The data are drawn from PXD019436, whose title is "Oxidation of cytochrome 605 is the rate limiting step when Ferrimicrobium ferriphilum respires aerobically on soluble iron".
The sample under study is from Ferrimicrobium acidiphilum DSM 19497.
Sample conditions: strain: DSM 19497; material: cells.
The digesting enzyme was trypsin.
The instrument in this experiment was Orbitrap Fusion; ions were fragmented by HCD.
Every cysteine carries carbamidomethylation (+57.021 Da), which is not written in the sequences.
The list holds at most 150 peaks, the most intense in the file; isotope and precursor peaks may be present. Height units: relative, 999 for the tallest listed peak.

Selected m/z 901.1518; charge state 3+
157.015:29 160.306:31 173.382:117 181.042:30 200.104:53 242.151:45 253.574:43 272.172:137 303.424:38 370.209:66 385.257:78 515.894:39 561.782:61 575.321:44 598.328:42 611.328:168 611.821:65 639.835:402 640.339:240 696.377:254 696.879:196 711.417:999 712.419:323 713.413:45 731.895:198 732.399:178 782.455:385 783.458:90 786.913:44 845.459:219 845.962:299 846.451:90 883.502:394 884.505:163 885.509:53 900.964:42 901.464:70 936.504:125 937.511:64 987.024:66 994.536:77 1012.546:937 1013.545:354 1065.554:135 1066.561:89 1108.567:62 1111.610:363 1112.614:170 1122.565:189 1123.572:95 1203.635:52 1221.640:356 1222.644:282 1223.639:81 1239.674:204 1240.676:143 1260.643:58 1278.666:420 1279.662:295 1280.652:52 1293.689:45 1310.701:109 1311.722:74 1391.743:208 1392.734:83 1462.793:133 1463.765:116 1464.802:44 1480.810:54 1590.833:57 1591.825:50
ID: LPAPLEESVEGVGLAQVETAPTQLPR (prob. 0.75) / PLAPLEESVEGVGLAQVETAPTQLPR (prob. 0.25)
Two adjacent residues could be the other way round.
Assignments, assuming the first: 272.172 y2, 385.257 y3, 711.417 y6, 782.455 y7, 883.502 y8, 1012.546 y9, 1111.610 y10, 1239.674 y11, 1310.701 y12, 1480.810 y14, 936.504 b9, 1065.554 b10, 1122.565 b11, 1221.640 b12, 1278.666 b13, 1391.743 b14, 1462.793 b15, 1590.833 b16, 994.536 y9-18, 611.328 y11-18^2, 611.821 y11-17^2, 1293.689 y12-17, 1203.635 b12-18, 1260.643 b13-18, 200.104 internal AQ, 242.151 internal QL, 370.209 internal GLAQ, 712.419 y6 isotope, 783.458 y7 isotope, 884.505 y8 isotope, 885.509 y8 2nd isotope, 937.511 b9 isotope, 1013.545 y9 isotope, 1066.561 b10 isotope, 1112.614 y10 isotope, 1123.572 b11 isotope, 1222.644 b12 isotope, 1223.639 b12 2nd isotope, 1240.676 y11 isotope, 1279.662 b13 isotope, 1392.734 b14 isotope, 1591.825 b16 isotope